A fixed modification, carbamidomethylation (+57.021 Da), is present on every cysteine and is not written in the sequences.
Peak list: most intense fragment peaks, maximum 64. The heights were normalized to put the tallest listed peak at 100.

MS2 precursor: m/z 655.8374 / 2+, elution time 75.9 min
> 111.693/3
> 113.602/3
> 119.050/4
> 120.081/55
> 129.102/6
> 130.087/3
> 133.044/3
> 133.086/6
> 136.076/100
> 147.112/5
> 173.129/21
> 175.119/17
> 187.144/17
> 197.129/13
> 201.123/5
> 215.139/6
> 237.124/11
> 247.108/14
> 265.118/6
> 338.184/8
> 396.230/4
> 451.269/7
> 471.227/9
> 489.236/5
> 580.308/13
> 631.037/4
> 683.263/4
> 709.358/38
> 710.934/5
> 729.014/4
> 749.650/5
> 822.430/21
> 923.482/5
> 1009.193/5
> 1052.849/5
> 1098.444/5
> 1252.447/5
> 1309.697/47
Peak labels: immonium Y 136.076, y5 709.358, y6 822.430, y1 175.119, TL-CO internal 187.144, YT-H2O internal 247.108, y4 580.308, a2 197.129, YT-CO internal 237.124, b4-H2O 471.227, y2 338.184, y3 451.269, YT internal 265.118, TL internal 215.139, y7 923.482, b4 489.236
Sequence: [Gln->pyro-Glu]-QLYTLEEIYR - firm
Mass error: +3.7 ppm
Matched intensity: 58%
Precursor neutral mass: 1309.660 Da
Residues whose order the peaks leave open: Q1-Y3

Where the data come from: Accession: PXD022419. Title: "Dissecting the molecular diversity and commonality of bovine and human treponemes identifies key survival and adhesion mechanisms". Sample details: material: cell pellet. The enzyme used for digestion was trypsin. Measured on Q Exactive.